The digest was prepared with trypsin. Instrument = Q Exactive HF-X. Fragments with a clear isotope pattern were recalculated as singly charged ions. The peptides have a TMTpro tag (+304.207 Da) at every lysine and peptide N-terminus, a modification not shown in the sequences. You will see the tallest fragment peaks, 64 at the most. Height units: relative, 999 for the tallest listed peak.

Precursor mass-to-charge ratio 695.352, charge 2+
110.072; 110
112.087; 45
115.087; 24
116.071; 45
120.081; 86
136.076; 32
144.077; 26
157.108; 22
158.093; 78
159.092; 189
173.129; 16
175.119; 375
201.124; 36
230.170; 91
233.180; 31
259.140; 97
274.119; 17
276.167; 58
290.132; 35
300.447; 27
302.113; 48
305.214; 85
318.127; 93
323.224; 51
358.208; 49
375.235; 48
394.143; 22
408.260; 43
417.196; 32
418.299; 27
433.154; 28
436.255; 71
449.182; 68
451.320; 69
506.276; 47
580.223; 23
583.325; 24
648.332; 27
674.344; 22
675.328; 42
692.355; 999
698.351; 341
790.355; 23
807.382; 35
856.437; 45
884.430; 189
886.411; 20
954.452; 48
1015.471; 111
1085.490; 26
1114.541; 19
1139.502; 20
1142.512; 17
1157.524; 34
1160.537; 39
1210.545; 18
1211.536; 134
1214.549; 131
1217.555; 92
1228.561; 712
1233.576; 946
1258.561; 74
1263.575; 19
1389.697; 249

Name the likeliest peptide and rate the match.
MFN(deam)WMVTR (firm)

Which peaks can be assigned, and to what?
692.355 y5 | 175.119 y1 | 698.351 b3 | 1389.697 precursor | 159.092 imm. W | 884.430 b4 | 1015.471 b5 | 259.140 y2-NH3 | 318.127 int WM | 120.081 imm. F | 305.214 intact tag | 158.093 y1-NH3 | 436.255 b1 | 449.182 int FN(deam)W | 276.167 y2 | 358.208 y3-NH3 | 375.235 y3 | 954.452 y7 | 302.113 int N(deam)W | 506.276 y4 | 856.437 a4 | 112.087 imm. R-NH3 | 408.260 a1 | 675.328 y5-NH3 | 201.124 int VT | 290.132 int WM-CO | 807.382 y6 | 417.196 int WMV | 433.154 int N(deam)WM | 583.325 b2 | 580.223 int FN(deam)WM | 790.355 y6-NH3 | 674.344 y5-H2O | 157.108 y1-H2O | 1114.541 b6 | 274.119 int N(deam)W-CO | 173.129 int VT-CO

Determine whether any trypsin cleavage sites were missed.
None present.

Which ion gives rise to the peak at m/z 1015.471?
The annotation at m/z 1015.471 is b5, which stands for the first 5 residues (MFNWM), charge 1+.

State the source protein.
Myosin-6 (MYH6, P13533), residues 436 to 443; it is shared, with other genes numbering 1.

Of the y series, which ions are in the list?
y1, y2, y3, y4, y5, y6 and y7.